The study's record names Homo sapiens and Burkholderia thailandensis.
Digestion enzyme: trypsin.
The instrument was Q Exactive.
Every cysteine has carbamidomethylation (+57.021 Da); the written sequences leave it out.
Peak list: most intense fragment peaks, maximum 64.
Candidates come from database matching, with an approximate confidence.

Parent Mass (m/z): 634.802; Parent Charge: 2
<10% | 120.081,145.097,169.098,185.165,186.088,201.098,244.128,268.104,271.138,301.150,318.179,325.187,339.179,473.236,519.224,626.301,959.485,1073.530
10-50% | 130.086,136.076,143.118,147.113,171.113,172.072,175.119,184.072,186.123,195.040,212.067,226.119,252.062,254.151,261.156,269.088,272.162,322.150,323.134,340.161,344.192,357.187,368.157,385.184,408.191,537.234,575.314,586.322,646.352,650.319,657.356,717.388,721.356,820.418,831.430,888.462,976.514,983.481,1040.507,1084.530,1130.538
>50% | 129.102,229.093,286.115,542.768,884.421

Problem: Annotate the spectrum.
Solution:
129.10	y1-H2O+
130.09	y1-NH3+
136.08	immonium Y
147.11	y1+
172.07	int. NG
201.10	a2+
212.07	b2-NH3+
229.09	b2+
244.13	y2-NH3+
261.16	y2+
268.10	b3-H2O+
269.09	b3-NH3+
271.14	int. NGV
286.12	b3+
344.19	y3-CH4SO+
357.19	a4+
368.16	b4-NH3+
385.18	b4+
408.19	y3+
473.24	y4-CH4SO+
519.22	y4-H2O+
537.23	y4+
586.32	y5-CH4SO+
650.32	y5+
657.36	y6-CH4SO+
721.36	y6+
820.42	y7-CH4SO+
884.42	y7+
976.51	y9-CH4SO+
983.48	y8+
1040.51	y9+

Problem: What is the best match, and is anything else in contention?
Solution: NNGVYALEM[+15.9949]NK 0.99

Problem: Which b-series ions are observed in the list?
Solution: b2, b3 and b4.

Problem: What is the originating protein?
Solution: DUF192 domain-containing protein (C7S16_2668, A0AAW9D2W7, Burkholderia thailandensis), residues 138 to 148.